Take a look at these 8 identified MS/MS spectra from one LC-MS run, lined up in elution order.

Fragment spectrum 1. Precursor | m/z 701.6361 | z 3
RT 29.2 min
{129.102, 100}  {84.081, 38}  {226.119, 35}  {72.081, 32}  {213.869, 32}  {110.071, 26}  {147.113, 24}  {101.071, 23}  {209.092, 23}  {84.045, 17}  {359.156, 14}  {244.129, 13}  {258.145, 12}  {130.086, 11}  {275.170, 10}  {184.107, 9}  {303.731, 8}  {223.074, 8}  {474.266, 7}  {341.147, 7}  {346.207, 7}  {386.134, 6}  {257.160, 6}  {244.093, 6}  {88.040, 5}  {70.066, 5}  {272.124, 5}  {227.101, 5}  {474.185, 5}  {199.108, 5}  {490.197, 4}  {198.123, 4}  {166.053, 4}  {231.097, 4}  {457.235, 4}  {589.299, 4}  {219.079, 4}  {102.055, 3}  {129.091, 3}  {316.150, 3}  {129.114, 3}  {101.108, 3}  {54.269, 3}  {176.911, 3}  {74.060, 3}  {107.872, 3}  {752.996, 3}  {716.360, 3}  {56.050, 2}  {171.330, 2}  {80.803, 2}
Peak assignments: 147.113 [y1+] | 74.060 [y1++] | 275.170 [y2+] | 346.207 [y3+] | 474.266 [y4+] | 589.299 [y5+] | 244.129 [b2+] | 359.156 [b3+] | 490.197 [b4+] | 129.102 [y1-H2O+] | 130.086 [y1-NH3+] | 257.160 [y2-H2O+] | 258.145 [y2-NH3+] | 457.235 [y4-NH3+] | 226.119 [b2-H2O+] | 227.101 [b2-NH3+] | 341.147 [b3-H2O+] | 88.040 [a1+] | 474.185 [internal-TEDQ] | 72.081 [immonium V] | 84.045 [immonium E-H2O] | 84.081 [immonium K-NH3] | 101.071 [immonium Q] | 101.108 [immonium K] | 102.055 [immonium E] | 110.071 [immonium H]
Candidate: DKDMTEDQVHDAEDQAQK
Reliability: 0.90
Not ruled out: nothing close
Formula: C83H131N25O37S
Species: Fructobacillus tropaeoli

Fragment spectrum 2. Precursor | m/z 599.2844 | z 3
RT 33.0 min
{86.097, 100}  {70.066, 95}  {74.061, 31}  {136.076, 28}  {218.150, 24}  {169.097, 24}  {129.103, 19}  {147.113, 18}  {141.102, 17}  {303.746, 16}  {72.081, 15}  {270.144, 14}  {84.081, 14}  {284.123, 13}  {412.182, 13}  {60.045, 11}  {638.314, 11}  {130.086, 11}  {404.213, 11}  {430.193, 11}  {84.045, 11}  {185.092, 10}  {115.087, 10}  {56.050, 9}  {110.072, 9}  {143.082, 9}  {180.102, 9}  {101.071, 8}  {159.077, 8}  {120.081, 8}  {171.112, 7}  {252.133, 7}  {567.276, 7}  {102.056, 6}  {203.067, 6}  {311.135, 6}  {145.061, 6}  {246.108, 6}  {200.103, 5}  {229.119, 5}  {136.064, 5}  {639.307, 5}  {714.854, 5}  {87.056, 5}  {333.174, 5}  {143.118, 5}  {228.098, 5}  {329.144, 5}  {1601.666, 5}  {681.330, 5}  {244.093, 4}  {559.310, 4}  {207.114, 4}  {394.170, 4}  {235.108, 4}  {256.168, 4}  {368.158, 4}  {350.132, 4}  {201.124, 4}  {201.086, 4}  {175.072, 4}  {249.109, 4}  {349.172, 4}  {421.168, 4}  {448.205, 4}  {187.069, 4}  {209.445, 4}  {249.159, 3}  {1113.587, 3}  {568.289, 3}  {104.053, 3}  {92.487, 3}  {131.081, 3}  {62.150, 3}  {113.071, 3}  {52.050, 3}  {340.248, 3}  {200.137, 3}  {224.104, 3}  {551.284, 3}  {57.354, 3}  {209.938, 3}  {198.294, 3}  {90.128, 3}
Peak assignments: 147.113 [y1+] | 74.061 [y1++] | 218.150 [y2+] | 333.174 [y3+] | 404.213 [y4+] | 567.276 [y5+] | 638.314 [y6+] | 145.061 [b2+] | 246.108 [b3+] | 448.205 [b5+] | 129.103 [y1-H2O+] | 130.086 [y1-NH3+] | 201.124 [y2-NH3+] | 228.098 [b3-H2O+] | 329.144 [b4-H2O+] | 430.193 [b5-H2O+] | 60.045 [a1+] | 252.133 [internal-TPA-H2O] | 270.144 [internal-TPA] | 284.123 [internal-PAD] | 350.132 [internal-YAD] | 421.168 [internal-AYAD] | 70.066 [immonium P] | 84.081 [immonium K-NH3] | 136.076 [immonium Y]
Candidate: SGTTTPATPADSAAYADAK
Reliability: 0.99
Not ruled out: nothing close
Formula: C75H118N20O31
Species: Fructobacillus tropaeoli

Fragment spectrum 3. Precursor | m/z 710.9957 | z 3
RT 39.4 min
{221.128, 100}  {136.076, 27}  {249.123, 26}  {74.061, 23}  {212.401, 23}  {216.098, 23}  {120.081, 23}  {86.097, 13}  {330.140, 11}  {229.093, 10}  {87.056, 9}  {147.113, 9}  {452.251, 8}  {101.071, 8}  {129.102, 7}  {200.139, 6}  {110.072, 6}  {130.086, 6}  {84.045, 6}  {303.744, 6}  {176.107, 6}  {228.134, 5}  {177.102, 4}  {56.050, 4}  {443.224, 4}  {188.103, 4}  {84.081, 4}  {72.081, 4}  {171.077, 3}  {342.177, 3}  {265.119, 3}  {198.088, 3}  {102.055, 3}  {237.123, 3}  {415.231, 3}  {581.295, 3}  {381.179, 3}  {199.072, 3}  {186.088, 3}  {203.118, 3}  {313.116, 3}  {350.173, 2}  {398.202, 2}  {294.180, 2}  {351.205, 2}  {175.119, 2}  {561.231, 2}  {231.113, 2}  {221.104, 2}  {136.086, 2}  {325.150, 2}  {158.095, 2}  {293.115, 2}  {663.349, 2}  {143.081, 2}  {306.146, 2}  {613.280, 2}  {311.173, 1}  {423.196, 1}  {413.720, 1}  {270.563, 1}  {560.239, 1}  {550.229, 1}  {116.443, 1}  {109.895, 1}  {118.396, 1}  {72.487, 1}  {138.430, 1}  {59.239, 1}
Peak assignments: 147.113 [y1+] | 74.061 [y1++] | 294.180 [y2+] | 351.205 [y3+] | 176.107 [y3++] | 452.251 [y4+] | 581.295 [y5+] | 613.280 [y11++] | 249.123 [b2+] | 350.173 [b3+] | 129.102 [y1-H2O+] | 130.086 [y1-NH3+] | 231.113 [b2-H2O+] | 560.239 [b5-H2O+] | 561.231 [b5-NH3+] | 221.128 [a2+] | 188.103 [internal-TN-CO] | 198.088 [internal-TN-H2O] | 200.139 [internal-NI-CO] | 216.098 [internal-TN] | 228.134 [internal-NI] | 229.093 [internal-NN] | 237.123 [internal-TY-CO] | 265.119 [internal-TY] | 293.115 [internal-YE] | 306.146 [internal-TGF] | 330.140 [internal-TNN] | 342.177 [internal-NNI] | 443.224 [internal-TNNI] | 84.045 [immonium E-H2O] | 84.081 [immonium K-NH3] | 86.097 [immonium L/I] | 87.056 [immonium N] | 102.055 [immonium E] | 110.072 [immonium H] | 120.081 [immonium F] | 136.076 [immonium Y]
Candidate: TFTNNINTYEGGTHETGFK
Reliability: 0.90
Not ruled out: nothing close
Formula: C93H135N25O33
Species: Fructobacillus tropaeoli

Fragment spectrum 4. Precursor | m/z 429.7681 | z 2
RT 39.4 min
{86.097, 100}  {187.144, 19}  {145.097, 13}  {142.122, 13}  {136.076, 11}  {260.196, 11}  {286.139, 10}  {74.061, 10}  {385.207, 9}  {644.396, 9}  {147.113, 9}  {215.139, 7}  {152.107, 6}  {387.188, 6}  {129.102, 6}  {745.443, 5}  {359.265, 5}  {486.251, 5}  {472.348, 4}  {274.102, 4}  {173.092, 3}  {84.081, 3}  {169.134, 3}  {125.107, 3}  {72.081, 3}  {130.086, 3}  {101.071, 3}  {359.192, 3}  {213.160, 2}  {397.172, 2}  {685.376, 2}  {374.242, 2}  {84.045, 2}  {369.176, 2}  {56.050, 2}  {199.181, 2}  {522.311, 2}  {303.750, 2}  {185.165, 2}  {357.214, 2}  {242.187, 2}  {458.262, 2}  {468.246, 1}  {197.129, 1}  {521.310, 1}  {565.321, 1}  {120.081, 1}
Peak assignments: 147.113 [y1+] | 260.196 [y2+] | 359.265 [y3+] | 472.348 [y4+] | 644.396 [y6+] | 745.443 [y7+] | 215.139 [b2+] | 387.188 [b4+] | 129.102 [y1-H2O+] | 130.086 [y1-NH3+] | 242.187 [y2-H2O+] | 197.129 [b2-H2O+] | 369.176 [b4-H2O+] | 187.144 [a2+] | 359.192 [a4+] | 185.165 [internal-IV-CO] | 213.160 [internal-IV] | 274.102 [internal-TGD] | 286.139 [internal-GDI] | 385.207 [internal-GDIV] | 72.081 [immonium V] | 74.061 [immonium T] | 84.081 [immonium K-NH3] | 86.097 [immonium L/I]
Candidate: LTGDIVIK
Reliability: 0.99
Not ruled out: nothing close
Formula: C39H71N9O12
Species: Fructobacillus tropaeoli

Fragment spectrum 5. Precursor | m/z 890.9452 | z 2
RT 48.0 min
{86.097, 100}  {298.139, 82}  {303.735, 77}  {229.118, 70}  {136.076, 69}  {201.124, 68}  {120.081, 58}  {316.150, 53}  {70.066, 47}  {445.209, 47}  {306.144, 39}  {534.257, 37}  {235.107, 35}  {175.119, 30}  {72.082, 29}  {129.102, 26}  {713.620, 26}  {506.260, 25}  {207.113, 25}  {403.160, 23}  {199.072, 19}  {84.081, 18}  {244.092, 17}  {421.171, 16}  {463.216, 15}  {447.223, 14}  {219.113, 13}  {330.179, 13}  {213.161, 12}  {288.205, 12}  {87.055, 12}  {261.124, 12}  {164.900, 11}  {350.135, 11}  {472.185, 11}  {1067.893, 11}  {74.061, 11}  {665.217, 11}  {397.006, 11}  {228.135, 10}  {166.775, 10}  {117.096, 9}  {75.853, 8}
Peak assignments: 175.119 [y1+] | 288.205 [y2+] | 229.118 [b2+] | 316.150 [b3+] | 463.216 [b4+] | 534.257 [b5+] | 298.139 [b3-H2O+] | 445.209 [b4-H2O+] | 201.124 [a2+] | 506.260 [a5+] | 207.113 [internal-SF-CO] | 213.161 [internal-VL] | 219.113 [internal-FA] | 228.135 [internal-QV] | 235.107 [internal-SF] | 261.124 [internal-YP] | 306.144 [internal-SFA] | 70.066 [immonium P] | 72.082 [immonium V] | 84.081 [immonium K-NH3] | 86.097 [immonium L/I] | 87.055 [immonium N] | 120.081 [immonium F] | 136.076 [immonium Y]
Candidate: DLSFAYPNDDKQVLR
Reliability: 0.90
Not ruled out: nothing close
Formula: C79H121N21O26
Species: Fructobacillus tropaeoli

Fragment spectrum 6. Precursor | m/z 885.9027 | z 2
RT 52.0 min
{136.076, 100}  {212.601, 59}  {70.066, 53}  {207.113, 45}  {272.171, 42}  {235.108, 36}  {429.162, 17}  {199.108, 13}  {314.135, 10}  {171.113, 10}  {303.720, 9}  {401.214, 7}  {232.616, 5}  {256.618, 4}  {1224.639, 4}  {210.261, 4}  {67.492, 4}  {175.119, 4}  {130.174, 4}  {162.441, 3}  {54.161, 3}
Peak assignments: 175.119 [y1+] | 272.171 [y2+] | 401.214 [y3+] | 235.108 [b2+] | 207.113 [a2+] | 171.113 [internal-LG] | 199.108 [internal-PT] | 314.135 [internal-PTD] | 429.162 [internal-PTDD] | 70.066 [immonium P] | 136.076 [immonium Y]
Candidate: AYYPTDDLGSTWEPR
Reliability: 0.90
Not ruled out: nothing close
Formula: C80H111N19O27
Species: Fructobacillus tropaeoli

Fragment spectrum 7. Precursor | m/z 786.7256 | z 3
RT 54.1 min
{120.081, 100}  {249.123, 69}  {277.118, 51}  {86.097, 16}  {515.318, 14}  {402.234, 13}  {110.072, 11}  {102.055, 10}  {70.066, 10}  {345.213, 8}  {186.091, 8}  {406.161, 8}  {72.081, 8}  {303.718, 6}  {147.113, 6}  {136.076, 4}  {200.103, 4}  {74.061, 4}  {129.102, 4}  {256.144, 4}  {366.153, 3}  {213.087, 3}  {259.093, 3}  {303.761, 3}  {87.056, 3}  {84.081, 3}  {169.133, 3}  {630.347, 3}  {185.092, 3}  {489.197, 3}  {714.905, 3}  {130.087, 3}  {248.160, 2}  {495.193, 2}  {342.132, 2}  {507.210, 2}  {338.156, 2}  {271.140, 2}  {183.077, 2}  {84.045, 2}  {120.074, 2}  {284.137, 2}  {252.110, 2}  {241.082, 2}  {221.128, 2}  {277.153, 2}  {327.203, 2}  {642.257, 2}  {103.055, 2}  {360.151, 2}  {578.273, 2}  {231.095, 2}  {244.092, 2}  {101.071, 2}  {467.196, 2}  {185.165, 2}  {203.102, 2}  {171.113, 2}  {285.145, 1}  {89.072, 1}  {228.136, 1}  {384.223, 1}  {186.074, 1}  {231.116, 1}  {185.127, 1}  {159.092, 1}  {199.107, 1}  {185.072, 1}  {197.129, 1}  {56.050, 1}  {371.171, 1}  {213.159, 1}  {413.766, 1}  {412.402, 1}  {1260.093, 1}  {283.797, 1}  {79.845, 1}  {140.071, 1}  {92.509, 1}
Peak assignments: 147.113 [y1+] | 74.061 [y1++] | 248.160 [y2+] | 345.213 [y3+] | 402.234 [y4+] | 515.318 [y5+] | 630.347 [y6+] | 277.118 [b2+] | 406.161 [b3+] | 507.210 [b4+] | 129.102 [y1-H2O+] | 130.087 [y1-NH3+] | 327.203 [y3-H2O+] | 384.223 [y4-H2O+] | 489.197 [b4-H2O+] | 249.123 [a2+] | 169.133 [internal-PV-CO] | 171.113 [internal-LG] | 197.129 [internal-PV] | 199.107 [internal-PT] | 241.082 [internal-EE-H2O] | 244.092 [internal-EN] | 252.110 [internal-GGH] | 259.093 [internal-EE] | 366.153 [internal-NGGH] | 70.066 [immonium P] | 72.081 [immonium V] | 84.045 [immonium E-H2O] | 84.081 [immonium K-NH3] | 86.097 [immonium L/I] | 87.056 [immonium N] | 102.055 [immonium E] | 110.072 [immonium H] | 120.081 [immonium F]
Candidate: FEETFENGGHPVGTLIDLGPTK
Reliability: 0.90
Not ruled out: nothing close
Formula: C106H160N26O35
Species: Fructobacillus tropaeoli

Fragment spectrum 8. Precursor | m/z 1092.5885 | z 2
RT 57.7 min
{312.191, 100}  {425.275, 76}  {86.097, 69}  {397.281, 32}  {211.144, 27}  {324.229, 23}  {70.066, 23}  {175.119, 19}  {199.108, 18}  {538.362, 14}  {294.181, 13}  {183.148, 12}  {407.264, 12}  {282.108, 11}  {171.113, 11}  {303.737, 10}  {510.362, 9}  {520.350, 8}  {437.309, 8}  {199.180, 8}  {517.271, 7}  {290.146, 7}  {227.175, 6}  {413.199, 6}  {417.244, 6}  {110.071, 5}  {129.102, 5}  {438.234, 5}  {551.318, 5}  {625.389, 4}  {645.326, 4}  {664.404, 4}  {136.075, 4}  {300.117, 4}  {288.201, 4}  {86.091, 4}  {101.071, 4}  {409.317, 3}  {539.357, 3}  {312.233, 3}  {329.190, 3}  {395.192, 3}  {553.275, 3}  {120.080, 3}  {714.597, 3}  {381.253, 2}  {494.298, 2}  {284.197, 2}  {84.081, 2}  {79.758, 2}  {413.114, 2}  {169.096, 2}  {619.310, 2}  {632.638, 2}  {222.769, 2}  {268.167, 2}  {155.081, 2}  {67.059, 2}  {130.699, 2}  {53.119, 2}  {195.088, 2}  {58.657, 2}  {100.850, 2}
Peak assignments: 175.119 [y1+] | 290.146 [y2+] | 517.271 [y4+] | 645.326 [y5+] | 199.108 [b2+] | 312.191 [b3+] | 425.275 [b4+] | 538.362 [b5+] | 625.389 [b6+] | 294.181 [b3-H2O+] | 407.264 [b4-H2O+] | 520.350 [b5-H2O+] | 664.404 [b7-H2O+] | 171.113 [a2+] | 284.197 [a3+] | 397.281 [a4+] | 510.362 [a5+] | 155.081 [internal-GP] | 183.148 [internal-PL-CO] | 199.180 [internal-LI-CO] | 211.144 [internal-PL] | 227.175 [internal-LI] | 324.229 [internal-PLI] | 437.309 [internal-PLII] | 70.066 [immonium P] | 86.097 [immonium L/I] | 101.071 [immonium Q] | 136.075 [immonium Y]
Candidate: TPLIISGPGSGVSPLYQQVDR
Reliability: 0.90
Not ruled out: nothing close
Formula: C97H158N26O31
Species: Fructobacillus tropaeoli

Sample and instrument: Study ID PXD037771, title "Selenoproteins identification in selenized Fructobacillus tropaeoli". The sample was obtained from Fructobacillus tropaeoli. The sample: strain: CRL 2034; material: cell-free extract; medium: MRSf; time: 24 h growth; extract: size-exclusion chromatography selenium peak fraction, trypsin digest. Digestion: trypsin. Spectra from Q Exactive HF, fragmentation method HCD.